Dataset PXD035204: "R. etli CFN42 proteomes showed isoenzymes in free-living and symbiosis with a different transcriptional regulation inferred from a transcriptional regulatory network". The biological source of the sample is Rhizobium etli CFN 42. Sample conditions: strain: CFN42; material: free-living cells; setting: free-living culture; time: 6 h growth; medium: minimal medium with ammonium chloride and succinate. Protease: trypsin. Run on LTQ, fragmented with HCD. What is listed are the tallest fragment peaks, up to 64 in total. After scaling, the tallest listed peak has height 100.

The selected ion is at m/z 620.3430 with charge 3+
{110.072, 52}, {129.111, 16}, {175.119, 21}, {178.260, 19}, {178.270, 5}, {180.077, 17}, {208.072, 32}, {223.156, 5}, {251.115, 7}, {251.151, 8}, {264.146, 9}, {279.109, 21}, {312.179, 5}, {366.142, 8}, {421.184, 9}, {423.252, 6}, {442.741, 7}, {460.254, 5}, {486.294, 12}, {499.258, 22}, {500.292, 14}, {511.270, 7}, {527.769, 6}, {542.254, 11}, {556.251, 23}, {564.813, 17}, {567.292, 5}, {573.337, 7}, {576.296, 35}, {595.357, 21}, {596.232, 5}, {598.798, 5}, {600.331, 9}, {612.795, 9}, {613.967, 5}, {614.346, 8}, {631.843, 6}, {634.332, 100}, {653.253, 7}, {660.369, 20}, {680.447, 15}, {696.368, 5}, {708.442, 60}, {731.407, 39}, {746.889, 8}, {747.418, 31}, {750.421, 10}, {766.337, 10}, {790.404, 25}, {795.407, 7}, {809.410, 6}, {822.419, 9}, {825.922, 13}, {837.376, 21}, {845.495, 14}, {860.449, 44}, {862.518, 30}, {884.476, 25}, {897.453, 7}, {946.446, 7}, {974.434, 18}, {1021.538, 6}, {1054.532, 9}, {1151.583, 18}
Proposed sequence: VREPIIPGHEASGIVER
Posterior probability: 0.99
Other candidates: none
Theoretical neutral mass: 1858.0061 Da; Intensity explained: 46%; Bonds covered: 9 of 16; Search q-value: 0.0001; Taxon: Rhizobium etli; Observed mass: 1858.007 Da
Identified fragments: H immonium 110.072 | y1 175.119 | int PGHE 421.184 | b8-NH3++ 423.252 | y9++ 499.258 | b9++ 500.292 | y10++ 527.769 | b10++ 564.813 | y11-H2O++ 567.292 | y5 573.337 | y11++ 576.296 | b5 595.357 | b11++ 600.331 | p-H2O+++ 614.346 | y6 660.369 | a6 680.447 | b6 708.442 | y7 731.407 | b8-NH3 845.495 | y8 860.449 | b8 862.518 | y10 1054.532 | y11 1151.583